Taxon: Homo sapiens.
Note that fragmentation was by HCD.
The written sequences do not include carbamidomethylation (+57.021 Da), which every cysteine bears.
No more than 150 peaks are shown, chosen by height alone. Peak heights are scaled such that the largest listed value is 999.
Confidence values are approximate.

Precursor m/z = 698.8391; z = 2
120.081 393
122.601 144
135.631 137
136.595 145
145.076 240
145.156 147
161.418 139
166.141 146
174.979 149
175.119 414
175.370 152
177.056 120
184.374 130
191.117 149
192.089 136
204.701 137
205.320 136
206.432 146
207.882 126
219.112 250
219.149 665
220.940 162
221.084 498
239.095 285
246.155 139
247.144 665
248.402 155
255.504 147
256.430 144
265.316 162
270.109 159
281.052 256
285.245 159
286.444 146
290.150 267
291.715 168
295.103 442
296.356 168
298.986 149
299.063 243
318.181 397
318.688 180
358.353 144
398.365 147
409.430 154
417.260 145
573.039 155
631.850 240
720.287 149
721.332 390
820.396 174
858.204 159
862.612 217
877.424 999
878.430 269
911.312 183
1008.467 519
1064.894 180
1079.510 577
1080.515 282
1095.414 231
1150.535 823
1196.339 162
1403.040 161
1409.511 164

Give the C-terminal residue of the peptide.
Arginine, i.e. R.

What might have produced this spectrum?
VFAAMGVNMETAR
Estimated confidence: 0.99

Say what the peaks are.
imm(F) at 120.081; y1 at 175.119; FA-CO internal at 191.117; FA internal at 219.112; a2 at 219.149; y2 at 246.155; b2 at 247.144; FAA internal at 290.150; b3 at 318.181; y6 at 721.332; y7 at 820.396; y8 at 877.424; y8 13C at 878.430; y9 at 1008.467; y10 at 1079.510; y10 13C at 1080.515; y11 at 1150.535

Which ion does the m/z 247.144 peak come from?
Peak m/z 247.144 -> b2: the first 2 residues (VF), charge 1+.

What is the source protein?
V-type proton ATPase subunit B, kidney isoform (ATP6V1B1, P15313), residues 224 to 236 (other genes whose proteins hold it: 1).

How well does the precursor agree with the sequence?
m/z (calc) = 698.8392; error = -0.2 ppm.

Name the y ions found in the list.
y1, y2, y6, y7, y8, y9, y10 and y11.